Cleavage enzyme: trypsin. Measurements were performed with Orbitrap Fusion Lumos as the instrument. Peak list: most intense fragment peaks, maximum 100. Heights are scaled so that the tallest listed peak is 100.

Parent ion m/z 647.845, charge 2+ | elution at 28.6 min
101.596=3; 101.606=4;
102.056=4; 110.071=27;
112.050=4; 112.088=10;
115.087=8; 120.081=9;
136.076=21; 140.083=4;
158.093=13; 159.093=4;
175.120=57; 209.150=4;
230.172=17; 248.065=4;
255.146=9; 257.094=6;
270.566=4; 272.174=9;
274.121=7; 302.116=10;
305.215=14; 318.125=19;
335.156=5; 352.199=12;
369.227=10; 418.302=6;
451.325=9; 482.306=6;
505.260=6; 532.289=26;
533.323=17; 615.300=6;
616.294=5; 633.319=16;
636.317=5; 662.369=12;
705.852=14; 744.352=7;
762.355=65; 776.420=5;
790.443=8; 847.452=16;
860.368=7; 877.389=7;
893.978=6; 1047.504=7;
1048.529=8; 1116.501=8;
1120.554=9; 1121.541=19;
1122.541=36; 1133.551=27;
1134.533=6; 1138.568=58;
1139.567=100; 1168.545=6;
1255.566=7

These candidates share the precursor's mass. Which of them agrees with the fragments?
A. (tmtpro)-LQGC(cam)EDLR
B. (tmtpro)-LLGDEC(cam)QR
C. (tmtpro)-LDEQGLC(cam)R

The answer is C.

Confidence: 99%
Interpreted peaks:
762.36 → y6
175.12 → y1
318.13 → y2-NH3
533.32 → b2
633.32 → y5
847.45 → b5
305.22 → tag ion
158.09 → y1-NH3
662.37 → b3
112.09 → imm. R-NH3
1120.55 → b7
877.39 → y7
860.37 → y7-NH3
744.35 → y6-H2O
505.26 → y4
418.30 → b1
616.29 → y5-NH3
335.16 → y2
102.06 → imm. E